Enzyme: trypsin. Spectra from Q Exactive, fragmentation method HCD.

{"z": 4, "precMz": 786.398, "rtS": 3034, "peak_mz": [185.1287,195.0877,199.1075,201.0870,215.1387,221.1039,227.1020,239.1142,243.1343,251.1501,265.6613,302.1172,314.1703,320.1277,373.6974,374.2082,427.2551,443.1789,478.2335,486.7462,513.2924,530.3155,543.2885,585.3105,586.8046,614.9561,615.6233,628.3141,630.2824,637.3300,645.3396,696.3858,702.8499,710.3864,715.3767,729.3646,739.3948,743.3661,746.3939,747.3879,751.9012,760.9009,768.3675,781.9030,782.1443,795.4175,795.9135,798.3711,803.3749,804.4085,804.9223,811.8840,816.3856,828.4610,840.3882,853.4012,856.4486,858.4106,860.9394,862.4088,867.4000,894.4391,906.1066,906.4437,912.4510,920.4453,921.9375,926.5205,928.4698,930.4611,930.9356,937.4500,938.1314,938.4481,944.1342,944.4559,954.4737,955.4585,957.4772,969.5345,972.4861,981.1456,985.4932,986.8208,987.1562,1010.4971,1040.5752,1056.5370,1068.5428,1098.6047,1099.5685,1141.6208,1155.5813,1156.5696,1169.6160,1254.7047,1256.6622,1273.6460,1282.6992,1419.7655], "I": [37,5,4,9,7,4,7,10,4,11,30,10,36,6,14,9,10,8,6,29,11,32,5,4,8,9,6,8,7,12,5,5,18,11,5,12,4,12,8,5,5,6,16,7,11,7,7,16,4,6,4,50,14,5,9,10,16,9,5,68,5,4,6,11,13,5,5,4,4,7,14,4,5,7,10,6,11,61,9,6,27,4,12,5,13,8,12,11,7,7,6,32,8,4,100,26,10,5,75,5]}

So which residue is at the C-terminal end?
The residue is arginine (R).

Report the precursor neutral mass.
It comes to 3141.563 Da, via (m/z − 1.00728) × 4.

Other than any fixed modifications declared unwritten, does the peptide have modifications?
No modifications to list.

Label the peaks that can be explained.
530.3155 (y4), 265.6613 (y4++), 645.3396 (y5), 746.3939 (y6), 373.6974 (y6++), 972.4861 (y8), 486.7462 (y8++), 543.2885 (y9++), 586.8046 (y10++), 1273.6460 (y11), 637.3300 (y11++), 702.8499 (y12++), 768.3675 (y13++), 811.8840 (y14++), 862.4088 (y15++), 930.9356 (y16++), 906.1066 (y23+++), 986.8208 (y25+++), 1010.4971 (y26+++), 185.1287 (b2), 314.1703 (b3), 427.2551 (b4), 926.5205 (b8), 1040.5752 (b9), 1169.6160 (b10), 585.3105 (b10++), 1282.6992 (b11), 1419.7655 (b12), 710.3864 (b12++), 760.9009 (b13++), 938.1314 (b25+++), 513.2924 (y4-NH3), 628.3141 (y5-NH3), 729.3646 (y6-NH3), 858.4106 (y7-NH3), 954.4737 (y8-H2O), 955.4585 (y8-NH3), 478.2335 (y8-NH3++), 1068.5428 (y9-NH3), 1155.5813 (y10-NH3), 803.3749 (y14-NH3++), 853.4012 (y15-H2O++), 921.9375 (y16-H2O++), 751.9012 (b13-H2O++), 795.4175 (b14-H2O++), 795.9135 (b14-NH3++), 860.9394 (b15-H2O++), 1141.6208 (a10), 1254.7047 (a11), 781.9030 (parent-H2O++++), 782.1443 (parent-NH3++++), 199.1075 (PE-CO internal), 201.0870 (AE internal), 215.1387 (LT internal), 221.1039 (HT-H2O internal), 227.1020 (PE internal), 239.1142 (HT internal), 243.1343 (EL internal), 251.1501 (LH internal), 302.1172 (TSM-H2O internal), 320.1277 (TSM internal), 443.1789 (PETD internal), 906.4437 (y23+++ M+1), 987.1562 (y25+++ M+1)

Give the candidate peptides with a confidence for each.
* LAELLTRENELHTSMMTSLPETDAQRR | 0.99